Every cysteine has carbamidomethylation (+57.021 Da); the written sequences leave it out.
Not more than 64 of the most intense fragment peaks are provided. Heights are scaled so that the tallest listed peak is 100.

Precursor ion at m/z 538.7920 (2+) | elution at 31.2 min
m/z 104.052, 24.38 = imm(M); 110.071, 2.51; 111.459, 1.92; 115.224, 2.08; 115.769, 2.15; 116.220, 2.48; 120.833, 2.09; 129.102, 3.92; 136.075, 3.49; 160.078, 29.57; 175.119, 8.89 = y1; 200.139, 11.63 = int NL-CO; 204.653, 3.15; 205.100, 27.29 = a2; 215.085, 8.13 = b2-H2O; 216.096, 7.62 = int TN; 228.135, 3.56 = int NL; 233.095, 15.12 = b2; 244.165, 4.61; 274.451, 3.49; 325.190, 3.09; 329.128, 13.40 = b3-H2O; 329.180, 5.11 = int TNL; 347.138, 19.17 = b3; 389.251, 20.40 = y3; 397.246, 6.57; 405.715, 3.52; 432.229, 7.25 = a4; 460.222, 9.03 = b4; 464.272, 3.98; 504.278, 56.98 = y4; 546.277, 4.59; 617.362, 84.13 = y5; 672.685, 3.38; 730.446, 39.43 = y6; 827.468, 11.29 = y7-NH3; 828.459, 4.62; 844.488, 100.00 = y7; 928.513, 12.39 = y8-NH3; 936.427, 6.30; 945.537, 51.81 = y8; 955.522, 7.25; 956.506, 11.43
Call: MTNLIDTIR
Reliability: almost certain, 99%
Modifications: none; Share of listed intensity explained: 82%; Cleavages seen: 7 of 8; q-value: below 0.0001; Species: Ferrimicrobium acidiphilum; Order taken from the database: T7-I8

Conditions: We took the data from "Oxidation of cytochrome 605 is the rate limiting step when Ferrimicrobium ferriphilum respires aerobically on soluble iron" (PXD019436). Derived from Ferrimicrobium acidiphilum DSM 19497. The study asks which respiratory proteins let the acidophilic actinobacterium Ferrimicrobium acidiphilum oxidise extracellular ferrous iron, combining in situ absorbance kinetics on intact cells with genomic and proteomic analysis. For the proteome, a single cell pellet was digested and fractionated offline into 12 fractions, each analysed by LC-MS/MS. Recorded for this sample: strain: DSM 19497; material: cells. The sample was digested using trypsin. Spectra from Orbitrap Fusion, fragmentation method HCD.